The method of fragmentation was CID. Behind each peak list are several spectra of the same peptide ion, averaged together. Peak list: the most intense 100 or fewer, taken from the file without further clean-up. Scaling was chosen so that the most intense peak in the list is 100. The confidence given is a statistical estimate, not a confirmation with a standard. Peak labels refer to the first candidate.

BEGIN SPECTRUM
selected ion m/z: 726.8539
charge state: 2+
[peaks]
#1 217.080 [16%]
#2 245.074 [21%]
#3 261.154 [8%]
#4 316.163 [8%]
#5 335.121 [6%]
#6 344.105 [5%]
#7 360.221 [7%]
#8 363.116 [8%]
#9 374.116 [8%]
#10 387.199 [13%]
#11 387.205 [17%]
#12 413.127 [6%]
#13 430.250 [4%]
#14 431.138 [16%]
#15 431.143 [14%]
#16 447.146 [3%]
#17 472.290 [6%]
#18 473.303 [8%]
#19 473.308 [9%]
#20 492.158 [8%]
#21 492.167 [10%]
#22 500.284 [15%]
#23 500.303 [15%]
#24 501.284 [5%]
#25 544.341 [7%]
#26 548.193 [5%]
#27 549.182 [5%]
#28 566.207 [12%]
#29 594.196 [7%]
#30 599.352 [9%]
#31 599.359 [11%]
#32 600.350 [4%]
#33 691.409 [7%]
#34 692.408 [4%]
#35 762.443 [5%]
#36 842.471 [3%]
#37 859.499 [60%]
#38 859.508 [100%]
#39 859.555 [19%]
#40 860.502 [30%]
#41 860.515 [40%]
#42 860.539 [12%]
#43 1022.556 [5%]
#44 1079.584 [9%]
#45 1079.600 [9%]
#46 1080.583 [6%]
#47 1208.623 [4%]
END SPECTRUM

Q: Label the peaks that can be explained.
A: y2 +NK 261.154; y3 +V 360.221; y4 +L 473.308; y5 +A 544.341; y6 +F 691.409; y7 +A 762.443; y8 +P 859.499; y8²⁺ 430.250; y9 +Y 1022.556; y10 +G 1079.584; y11 +E 1208.623; b2 +DE 245.074; b3 +E 374.116; b4 +G 431.143; b5 +Y 594.196; y8-NH3 842.471; b4-H2O 413.127; a2 217.080; a5 566.207; internal-PAF 316.163; internal-PAFA 387.199; internal-PAFAL 500.284; internal-PAFALV 599.352; internal-PAFAL 13C 501.284; internal-PAFALV 13C 600.350; y6 13C 692.408; y8 13C 860.502; y10 13C 1080.583

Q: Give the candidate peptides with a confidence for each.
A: DEEGYPAFALVNK 0.99

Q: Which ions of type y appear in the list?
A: y2, y3, y4, y5, y6, y7, y8, y9, y10 and y11.

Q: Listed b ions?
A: b2, b3, b4 and b5.